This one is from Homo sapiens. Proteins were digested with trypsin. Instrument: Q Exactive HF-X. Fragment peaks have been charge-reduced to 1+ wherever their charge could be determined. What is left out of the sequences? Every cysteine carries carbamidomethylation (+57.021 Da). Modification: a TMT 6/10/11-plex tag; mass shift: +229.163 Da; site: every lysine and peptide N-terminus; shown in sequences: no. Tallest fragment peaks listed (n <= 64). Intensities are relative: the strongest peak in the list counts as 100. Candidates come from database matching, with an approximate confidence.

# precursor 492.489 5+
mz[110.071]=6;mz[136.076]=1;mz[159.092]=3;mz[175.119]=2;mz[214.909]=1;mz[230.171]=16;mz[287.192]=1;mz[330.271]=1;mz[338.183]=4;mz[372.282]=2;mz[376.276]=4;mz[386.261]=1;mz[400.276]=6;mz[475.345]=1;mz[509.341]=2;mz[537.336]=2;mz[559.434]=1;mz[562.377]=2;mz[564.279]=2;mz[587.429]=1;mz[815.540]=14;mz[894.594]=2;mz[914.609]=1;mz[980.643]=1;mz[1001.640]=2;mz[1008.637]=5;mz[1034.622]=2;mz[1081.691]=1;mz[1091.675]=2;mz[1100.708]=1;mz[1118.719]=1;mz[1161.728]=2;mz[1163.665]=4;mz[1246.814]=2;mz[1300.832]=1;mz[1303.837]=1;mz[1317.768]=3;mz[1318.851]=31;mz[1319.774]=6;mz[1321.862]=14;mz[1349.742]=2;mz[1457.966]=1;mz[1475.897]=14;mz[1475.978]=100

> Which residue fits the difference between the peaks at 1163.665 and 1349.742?
For a gap of 186.077, the match is tryptophan (W), with residue mass 186.079.

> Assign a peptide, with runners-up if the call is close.
GIHKNTWELKPEYR
Probability: 99%

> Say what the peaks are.
- 230.171: tag ion
- 110.071: immonium H
- 400.276: b2+
- 1008.637: b5+
- 1163.665: y7+
- 338.183: y2+
- 159.092: immonium W
- 894.594: b4+
- 372.282: a2+
- 1091.675: b6-H2O+
- 564.279: y4+
- 537.336: b3+
- 175.119: y1+
- 1034.622: y6+
- 509.341: a3+
- 1349.742: y8+
- 287.192: b1+
- 980.643: a5+
- 136.076: immonium Y